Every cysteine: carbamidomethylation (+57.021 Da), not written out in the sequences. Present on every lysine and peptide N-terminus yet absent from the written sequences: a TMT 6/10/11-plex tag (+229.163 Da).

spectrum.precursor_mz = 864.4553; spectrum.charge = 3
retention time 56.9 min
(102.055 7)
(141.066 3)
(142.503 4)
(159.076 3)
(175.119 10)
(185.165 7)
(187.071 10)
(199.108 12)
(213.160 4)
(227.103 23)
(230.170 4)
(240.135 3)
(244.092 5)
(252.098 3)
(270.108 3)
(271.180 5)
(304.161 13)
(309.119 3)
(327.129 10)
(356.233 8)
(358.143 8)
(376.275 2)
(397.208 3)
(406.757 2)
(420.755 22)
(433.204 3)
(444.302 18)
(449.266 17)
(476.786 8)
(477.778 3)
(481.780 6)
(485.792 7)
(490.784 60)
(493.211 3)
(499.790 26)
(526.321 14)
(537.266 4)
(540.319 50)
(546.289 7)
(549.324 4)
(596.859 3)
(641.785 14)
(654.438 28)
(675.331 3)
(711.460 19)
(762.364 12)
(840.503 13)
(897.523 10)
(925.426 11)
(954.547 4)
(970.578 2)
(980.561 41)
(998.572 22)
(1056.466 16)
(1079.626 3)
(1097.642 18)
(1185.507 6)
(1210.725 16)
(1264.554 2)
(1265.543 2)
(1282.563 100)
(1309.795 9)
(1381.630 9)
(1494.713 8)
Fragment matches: 102.055 [Imm-E] | 141.066 [int. GT-H2O] | 159.076 [int. GT] | 175.119 [y1] | 185.165 [int. VL-CO] | 187.071 [int. GE] | 199.108 [int. PE-CO] | 213.160 [int. VL] | 227.103 [int. PE] | 230.170 [tag ion] | 244.092 [int. GEG] | 304.161 [y2] | 358.143 [int. PEM] | 397.208 [int. PLGE] | 433.204 [y3] | 444.302 [b2] | 546.289 [y4] | 641.785 [y10^2+] | 654.438 [b4] | 675.331 [y5] | 711.460 [b5] | 762.364 [y6] | 840.503 [b6] | 897.523 [b7] | 925.426 [y7] | 970.578 [a8] | 980.561 [b8-H2O] | 998.572 [b8] | 1056.466 [y8] | 1079.626 [b9-H2O] | 1097.642 [b9] | 1185.507 [y9] | 1210.725 [b10] | 1264.554 [y10-H2O] | 1265.543 [y10-NH3] | 1282.563 [y10] | 1309.795 [b11] | 1381.630 [y11] | 1494.713 [y12]
Peptide: TLPLGEGTVLVPEMYSELEER - 99%
PTMs: only the fixed ones
Calculated mass: 2590.3403 Da
Precursor mass error: +1.4 ppm
Share of listed intensity explained: 65%
Backbone bonds with an ion: 18 of 20
Measured neutral mass: 2590.344 Da
Peptide ends: one end was not made by the enzyme

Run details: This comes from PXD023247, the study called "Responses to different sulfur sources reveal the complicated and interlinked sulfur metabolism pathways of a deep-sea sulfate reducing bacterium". Sample source (organism): Oceanidesulfovibrio marinus. Conditions of this sample: run type: fraction series; strain: CS1; material: cells. Cleaved with trypsin. MS instrument: Q Exactive Plus | fragmentation: HCD.